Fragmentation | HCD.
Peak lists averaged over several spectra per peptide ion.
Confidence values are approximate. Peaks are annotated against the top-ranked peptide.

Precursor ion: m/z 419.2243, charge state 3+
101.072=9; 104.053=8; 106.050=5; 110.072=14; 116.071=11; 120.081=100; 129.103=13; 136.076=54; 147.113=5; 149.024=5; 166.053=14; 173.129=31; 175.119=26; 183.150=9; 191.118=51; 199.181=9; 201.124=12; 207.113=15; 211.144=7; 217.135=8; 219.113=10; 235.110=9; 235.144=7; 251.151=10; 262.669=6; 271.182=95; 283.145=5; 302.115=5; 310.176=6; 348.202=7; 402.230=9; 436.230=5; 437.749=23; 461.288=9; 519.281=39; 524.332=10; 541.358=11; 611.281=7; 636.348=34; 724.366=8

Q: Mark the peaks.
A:
y1: 175.119
y4: 541.358
y4^2+: 271.182
y6^2+: 402.230
y7^2+: 437.749
y8^2+: 519.281
b2: 219.113
y4-NH3: 524.332
y4-NH3^2+: 262.669
a2: 191.118
int. PI-CO: 183.150
int. YA-CO: 207.113
int. PI: 211.144
int. YA: 235.110
Imm-F: 120.081
Imm-Y: 136.076

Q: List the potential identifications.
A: AFYAFDPIRR (very high)

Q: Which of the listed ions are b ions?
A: b2.

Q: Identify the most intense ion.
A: The peak at m/z 120.081 is Imm-F: the immonium ion of phenylalanine.